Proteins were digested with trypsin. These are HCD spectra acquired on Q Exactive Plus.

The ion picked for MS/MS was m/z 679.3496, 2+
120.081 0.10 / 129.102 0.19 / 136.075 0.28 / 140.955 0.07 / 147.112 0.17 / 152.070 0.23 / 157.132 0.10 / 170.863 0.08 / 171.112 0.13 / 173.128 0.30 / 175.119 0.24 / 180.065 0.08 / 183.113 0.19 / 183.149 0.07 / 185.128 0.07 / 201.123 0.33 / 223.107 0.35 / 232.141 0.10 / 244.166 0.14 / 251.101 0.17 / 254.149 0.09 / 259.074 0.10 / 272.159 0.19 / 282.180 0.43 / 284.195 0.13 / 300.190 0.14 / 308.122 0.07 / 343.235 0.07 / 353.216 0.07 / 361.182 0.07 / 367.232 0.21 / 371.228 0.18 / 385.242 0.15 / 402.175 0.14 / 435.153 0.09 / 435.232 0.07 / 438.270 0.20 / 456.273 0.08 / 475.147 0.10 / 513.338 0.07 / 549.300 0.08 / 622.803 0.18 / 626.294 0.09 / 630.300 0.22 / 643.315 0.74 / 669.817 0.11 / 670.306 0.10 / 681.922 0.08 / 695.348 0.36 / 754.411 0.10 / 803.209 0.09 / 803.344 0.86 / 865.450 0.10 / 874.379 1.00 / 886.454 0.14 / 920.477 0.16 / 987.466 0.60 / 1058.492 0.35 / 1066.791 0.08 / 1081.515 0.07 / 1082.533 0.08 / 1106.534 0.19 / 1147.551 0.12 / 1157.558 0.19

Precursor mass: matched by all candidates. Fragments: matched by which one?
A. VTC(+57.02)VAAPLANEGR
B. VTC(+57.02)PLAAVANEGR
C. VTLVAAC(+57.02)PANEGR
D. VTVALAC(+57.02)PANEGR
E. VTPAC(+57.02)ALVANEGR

Answer: D, VTVALAC(+57.02)PANEGR.

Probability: 0.99
Peak identities:
157.132 → internal AL-CO
171.112 → internal VA
173.128 → a2
175.119 → y1
183.113 → b2-H2O
185.128 → internal AL
201.123 → b2
232.141 → y2
254.149 → internal TVA-H2O
272.159 → internal TVA
282.180 → b3-H2O
284.195 → internal VAL
300.190 → b3
343.235 → a4
353.216 → b4-H2O
361.182 → y3
371.228 → b4
385.242 → internal TVAL
402.175 → y7(2+)
626.294 → y6-NH3
643.315 → y6
803.344 → y7
865.450 → b9-H2O
874.379 → y8
987.466 → y9
1058.492 → y10